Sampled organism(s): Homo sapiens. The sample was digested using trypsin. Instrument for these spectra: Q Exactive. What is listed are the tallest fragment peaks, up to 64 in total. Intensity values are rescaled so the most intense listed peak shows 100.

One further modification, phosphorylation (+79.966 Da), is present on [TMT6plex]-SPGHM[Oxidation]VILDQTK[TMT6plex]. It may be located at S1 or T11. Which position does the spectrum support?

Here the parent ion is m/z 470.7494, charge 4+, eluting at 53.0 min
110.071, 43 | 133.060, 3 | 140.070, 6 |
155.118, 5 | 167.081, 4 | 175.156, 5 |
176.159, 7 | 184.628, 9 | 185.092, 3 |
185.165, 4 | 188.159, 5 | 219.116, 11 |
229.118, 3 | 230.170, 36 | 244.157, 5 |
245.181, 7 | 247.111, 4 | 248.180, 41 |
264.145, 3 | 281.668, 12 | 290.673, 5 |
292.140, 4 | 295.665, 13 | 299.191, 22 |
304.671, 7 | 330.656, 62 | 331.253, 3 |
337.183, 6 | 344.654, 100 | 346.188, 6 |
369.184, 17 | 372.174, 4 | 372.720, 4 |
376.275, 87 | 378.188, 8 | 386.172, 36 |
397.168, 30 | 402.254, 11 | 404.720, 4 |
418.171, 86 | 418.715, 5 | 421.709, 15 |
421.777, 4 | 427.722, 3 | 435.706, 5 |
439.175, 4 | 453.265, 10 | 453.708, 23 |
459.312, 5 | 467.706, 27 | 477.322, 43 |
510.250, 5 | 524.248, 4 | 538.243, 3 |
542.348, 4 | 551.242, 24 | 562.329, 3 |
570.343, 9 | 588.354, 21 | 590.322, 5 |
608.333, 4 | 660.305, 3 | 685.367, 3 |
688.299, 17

Assigned site S1: [TMT6plex]-S[Phospho]PGHM[Oxidation]VILDQTK[TMT6plex]. For b4²⁺ at 344.654, b5²⁺ at 418.171 and y2 at 477.322, S1 gives a match and placement on T11 gives none.

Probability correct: 99%
What each peak is:
  110.071 imm(H)
  219.116 internal M[Oxidation]V-CO
  229.118 internal LD
  230.170 tag ion
  247.111 internal M[Oxidation]V
  292.140 internal PGH
  295.665 b4-H3PO4²⁺
  344.654 b4²⁺
  369.184 b5-H3PO4²⁺
  376.275 y1
  397.168 b1
  418.171 b5²⁺
  418.715 b6-H3PO4²⁺
  439.175 internal PGHM[Oxidation]
  453.265 b3-H3PO4
  459.312 y2-H2O
  467.706 b6²⁺
  477.322 y2
  524.248 b7²⁺
  538.243 internal PGHM[Oxidation]V
  551.242 b3
  588.354 y3-NH3
  590.322 b4-H3PO4
  660.305 a4
  685.367 y10-NH3²⁺
  688.299 b4